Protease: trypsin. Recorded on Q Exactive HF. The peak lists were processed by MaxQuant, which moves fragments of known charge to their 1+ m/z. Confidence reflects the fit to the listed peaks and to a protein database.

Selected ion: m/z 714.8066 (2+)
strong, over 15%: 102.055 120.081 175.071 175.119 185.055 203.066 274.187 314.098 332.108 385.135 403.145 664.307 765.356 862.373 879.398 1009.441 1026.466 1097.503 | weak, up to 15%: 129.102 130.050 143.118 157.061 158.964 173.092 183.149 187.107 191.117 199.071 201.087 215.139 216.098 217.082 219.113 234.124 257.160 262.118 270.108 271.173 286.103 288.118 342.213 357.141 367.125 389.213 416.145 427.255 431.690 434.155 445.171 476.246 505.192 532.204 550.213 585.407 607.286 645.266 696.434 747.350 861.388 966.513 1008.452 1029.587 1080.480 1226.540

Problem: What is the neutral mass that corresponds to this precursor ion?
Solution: Computed: 1427.599 Da. Method: (m/z − 1.00728) × 2.

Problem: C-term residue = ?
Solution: Arginine (R)

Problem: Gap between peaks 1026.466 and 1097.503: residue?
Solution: Gap: 71.037 | Match: alanine (A) | Residue mass: 71.037

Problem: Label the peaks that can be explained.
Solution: 175.119 y1 | 274.187 y2 | 389.213 y3 | 476.246 y4 | 607.286 y5 | 664.307 y6 | 765.356 y7 | 879.398 y8 | 1026.466 y9 | 1097.503 y10 | 1226.540 y11 | 203.066 b2 | 332.108 b3 | 403.145 b4 | 550.213 b5 | 257.160 y2-NH3 | 747.350 y7-H2O | 861.388 y8-H2O | 862.373 y8-NH3 | 431.690 y8-NH3++ | 1008.452 y9-H2O | 1009.441 y9-NH3 | 1080.480 y10-NH3 | 185.055 b2-H2O | 314.098 b3-H2O | 385.135 b4-H2O | 532.204 b5-H2O | 175.071 a2 | 173.092 int EA-CO | 191.117 int AF-CO | 199.071 int SE-H2O | 201.087 int EA | 216.098 int NT | 217.082 int SE | 219.113 int AF | 234.124 int FN-CO | 262.118 int FN | 270.108 int SEA-H2O | 288.118 int SEA | 102.055 immonium E | 120.081 immonium F

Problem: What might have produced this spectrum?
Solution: DSEAFNTGMSDVR
Certainty: almost certain, 99%

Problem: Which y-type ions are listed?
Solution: y1, y2, y3, y4, y5, y6, y7, y8, y9, y10 and y11.

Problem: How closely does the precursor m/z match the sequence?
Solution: With a calculated m/z of 714.8066, the error comes to 0.0 ppm.

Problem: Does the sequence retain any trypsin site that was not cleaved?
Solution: No missed cleavages.

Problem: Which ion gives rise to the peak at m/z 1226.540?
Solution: That's y11 at m/z 1226.540, in other words the last 11 residues (EAFNTGMSDVR), charge 1+.